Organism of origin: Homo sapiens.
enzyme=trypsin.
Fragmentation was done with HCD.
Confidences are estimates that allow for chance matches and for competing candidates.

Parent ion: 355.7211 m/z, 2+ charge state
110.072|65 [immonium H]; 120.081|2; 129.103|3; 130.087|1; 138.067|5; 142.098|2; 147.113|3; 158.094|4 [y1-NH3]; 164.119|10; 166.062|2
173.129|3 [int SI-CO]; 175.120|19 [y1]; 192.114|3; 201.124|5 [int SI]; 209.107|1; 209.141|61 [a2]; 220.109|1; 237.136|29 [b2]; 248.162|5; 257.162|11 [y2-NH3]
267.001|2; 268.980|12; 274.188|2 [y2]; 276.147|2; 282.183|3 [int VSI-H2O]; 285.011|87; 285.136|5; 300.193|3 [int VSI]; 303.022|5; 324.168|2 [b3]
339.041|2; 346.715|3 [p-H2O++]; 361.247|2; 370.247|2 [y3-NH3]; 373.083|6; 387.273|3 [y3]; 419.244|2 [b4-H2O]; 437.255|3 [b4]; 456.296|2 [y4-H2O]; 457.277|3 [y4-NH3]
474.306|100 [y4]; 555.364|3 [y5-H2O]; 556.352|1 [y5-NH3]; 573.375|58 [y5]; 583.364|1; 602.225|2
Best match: HVSIVR (99%)
Molecular formula: C31H55N11O8; Mass error: +5.8 ppm; Explained intensity: 70%; Bond coverage: 5 of 5; Protein match: Bone morphogenetic protein 1 (BMP1, P13497); Observed mass: 709.428 Da; Order not fixed by the main ion series: none